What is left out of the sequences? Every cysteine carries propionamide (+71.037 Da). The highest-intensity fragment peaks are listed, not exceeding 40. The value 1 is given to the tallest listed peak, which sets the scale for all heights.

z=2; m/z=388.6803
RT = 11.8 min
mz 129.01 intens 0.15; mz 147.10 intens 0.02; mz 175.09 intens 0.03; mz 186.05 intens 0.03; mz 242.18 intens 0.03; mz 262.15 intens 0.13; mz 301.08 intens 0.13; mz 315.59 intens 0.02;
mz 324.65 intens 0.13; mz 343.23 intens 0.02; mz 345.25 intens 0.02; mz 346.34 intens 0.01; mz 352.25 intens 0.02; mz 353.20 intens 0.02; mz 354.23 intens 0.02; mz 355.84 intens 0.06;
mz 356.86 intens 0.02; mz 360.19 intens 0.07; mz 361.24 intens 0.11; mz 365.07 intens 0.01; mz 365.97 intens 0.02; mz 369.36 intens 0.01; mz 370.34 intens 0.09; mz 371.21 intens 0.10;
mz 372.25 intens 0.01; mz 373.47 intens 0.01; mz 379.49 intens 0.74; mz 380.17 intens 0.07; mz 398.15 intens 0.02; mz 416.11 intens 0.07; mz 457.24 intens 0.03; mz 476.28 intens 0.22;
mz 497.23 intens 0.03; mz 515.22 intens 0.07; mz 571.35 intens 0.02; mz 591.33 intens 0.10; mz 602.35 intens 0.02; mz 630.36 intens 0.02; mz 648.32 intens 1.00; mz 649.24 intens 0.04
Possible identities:
1. GAGDDVSR - firm
Modifications: none
Mass error: +0.0 ppm
Bonds covered: 7 of 7
Protein's organism: Clostridioides difficile
Fragment matches: 648.32 -> y6+, 379.49 -> precursor-H2O++, 476.28 -> y4+, 129.01 -> b2+, 324.65 -> y6++, 301.08 -> b4+, 262.15 -> y2+, 361.24 -> y3+, 591.33 -> y5+, 416.11 -> b5+, 360.19 -> y7++, 515.22 -> b6+, 649.24 -> y6+ 13C, 186.05 -> b3+, 497.23 -> b6-H2O+, 175.09 -> y1+, 398.15 -> b5-H2O+

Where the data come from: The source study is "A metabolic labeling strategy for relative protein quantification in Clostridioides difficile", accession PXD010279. Biological source: Clostridioides difficile 630. Recorded for this sample: strain: 630Δerm; material: cells; extract: cytosolic protein fraction; medium: brain heart infusion (BHI) complex medium; time: late exponential phase; internal standard: 15N-labelled cells grown on 15N-CDCM. Digest: trypsin. Mass spectrometer: LTQ Orbitrap Velos. Fragmentation method: CID. Fragment masses are of low resolution, good to about 0.5 m/z.